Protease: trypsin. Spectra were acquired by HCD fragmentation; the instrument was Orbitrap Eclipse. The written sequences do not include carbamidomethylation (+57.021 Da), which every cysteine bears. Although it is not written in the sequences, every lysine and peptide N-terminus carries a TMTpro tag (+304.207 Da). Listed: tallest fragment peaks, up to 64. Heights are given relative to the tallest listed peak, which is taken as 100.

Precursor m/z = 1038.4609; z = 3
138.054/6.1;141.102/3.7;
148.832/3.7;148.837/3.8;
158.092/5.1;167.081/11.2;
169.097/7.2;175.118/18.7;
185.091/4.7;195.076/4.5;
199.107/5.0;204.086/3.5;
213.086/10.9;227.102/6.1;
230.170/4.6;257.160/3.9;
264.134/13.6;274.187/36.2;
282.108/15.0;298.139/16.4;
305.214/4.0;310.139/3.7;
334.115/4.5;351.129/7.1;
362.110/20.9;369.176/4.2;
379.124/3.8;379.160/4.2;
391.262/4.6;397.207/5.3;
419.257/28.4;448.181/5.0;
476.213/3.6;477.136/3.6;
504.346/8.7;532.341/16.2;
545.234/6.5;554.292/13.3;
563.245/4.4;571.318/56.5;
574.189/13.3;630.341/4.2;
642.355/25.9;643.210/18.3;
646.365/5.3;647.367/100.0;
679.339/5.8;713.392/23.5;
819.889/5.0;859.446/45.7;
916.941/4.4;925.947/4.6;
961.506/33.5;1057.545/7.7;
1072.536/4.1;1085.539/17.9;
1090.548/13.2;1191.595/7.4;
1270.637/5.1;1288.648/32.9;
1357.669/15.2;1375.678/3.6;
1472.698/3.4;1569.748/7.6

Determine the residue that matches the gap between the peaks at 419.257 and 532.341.
The gap is 113.084, which matches leucine or isoleucine (L/I), residue mass 113.084.

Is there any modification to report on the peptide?
Yes. What should be reported: phosphorylation on S10 and phosphorylation on S13.

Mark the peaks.
175.12 → y1 +R
274.19 → y2 +V
571.32 → y5 +PAE
642.36 → y6 +A
713.39 → y7 +A
961.51 → y9 +TF
1090.55 → y10 +E
1191.60 → y11 +T
1288.65 → y12 +P
419.26 → b1 +N
532.34 → b2 +L
647.37 → b3 +D
859.45 → b5 +PD
1085.54 → b7 +PE
158.09 → y1-NH3
257.16 → y2-NH3
554.29 → y5-NH3
1072.54 → y10-H2O
1270.64 → y12-H2O
1357.67 → y13-H3PO4
679.34 → y13-H3PO4++
1472.70 → y14-H3PO4
1569.75 → y15-H3PO4
630.34 → b3-NH3
391.26 → a1
504.35 → a2
1057.55 → a7
141.10 → internal AP-CO
169.10 → internal AP
185.09 → internal DP-CO
199.11 → internal PT
213.09 → internal DP
227.10 → internal PE
298.14 → internal PAE
310.14 → internal PDP
362.11 → internal PPS[Phospho]
369.18 → internal APAE
397.21 → internal PAEV
477.14 → internal PS[Phospho]PD
574.19 → internal PPS[Phospho]PD
305.21 → whole tag

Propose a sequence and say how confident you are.
NLDPDPEPPS[Phospho]PDS[Phospho]PTETFAAPAEVR (almost certain, 99%)